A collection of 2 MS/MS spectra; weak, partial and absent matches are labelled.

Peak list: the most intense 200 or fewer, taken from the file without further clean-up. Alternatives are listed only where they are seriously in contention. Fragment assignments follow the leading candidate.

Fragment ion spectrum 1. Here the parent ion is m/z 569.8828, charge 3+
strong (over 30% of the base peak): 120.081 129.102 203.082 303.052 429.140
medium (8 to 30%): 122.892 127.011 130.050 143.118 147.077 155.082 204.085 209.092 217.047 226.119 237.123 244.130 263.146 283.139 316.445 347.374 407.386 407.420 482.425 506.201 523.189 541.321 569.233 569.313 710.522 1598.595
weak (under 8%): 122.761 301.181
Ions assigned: none
Top hit: unknown
Precursor neutral mass: 1706.627 Da

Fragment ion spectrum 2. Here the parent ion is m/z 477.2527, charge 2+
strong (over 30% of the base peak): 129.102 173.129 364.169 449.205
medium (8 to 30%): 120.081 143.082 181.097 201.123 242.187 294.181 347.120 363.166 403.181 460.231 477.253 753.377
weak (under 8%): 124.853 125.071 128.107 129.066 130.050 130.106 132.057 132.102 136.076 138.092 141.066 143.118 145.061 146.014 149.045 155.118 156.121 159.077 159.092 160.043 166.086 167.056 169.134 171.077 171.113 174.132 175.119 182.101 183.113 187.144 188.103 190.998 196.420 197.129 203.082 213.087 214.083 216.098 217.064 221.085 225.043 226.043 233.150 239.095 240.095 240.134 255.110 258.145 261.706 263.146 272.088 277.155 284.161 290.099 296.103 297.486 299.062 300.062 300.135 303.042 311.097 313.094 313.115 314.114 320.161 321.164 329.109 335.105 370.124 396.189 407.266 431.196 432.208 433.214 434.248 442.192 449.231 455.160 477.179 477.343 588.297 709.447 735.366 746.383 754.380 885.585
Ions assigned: 173.129 a2, 403.181 SSDL internal, 294.181 y2, 201.123 b2, 477.253 parent++, 753.377 y7, 347.120 GSSD internal, 120.081 imm F, 432.208 b5, 290.099 SSD internal, 166.086 y1, 407.266 y3, 735.366 y7-H2O, 174.132 a2 13C, 258.145 b3, 272.088 SSD-H2O internal, 754.380 y7 13C, 433.214 b5 13C, 240.134 b3-H2O, 277.155 y2-NH3, 183.113 b2-H2O
Top hit: SLGSSDLKF (medium, 75%); alternatively none of these (very low, 25%)
Precursor neutral mass: 952.491 Da

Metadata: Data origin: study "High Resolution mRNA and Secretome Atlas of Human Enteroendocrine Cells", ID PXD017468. Sample species: Homo sapiens. Digestion: trypsin. The measurements used Q Exactive HF as the mass spectrometer and HCD for fragmentation.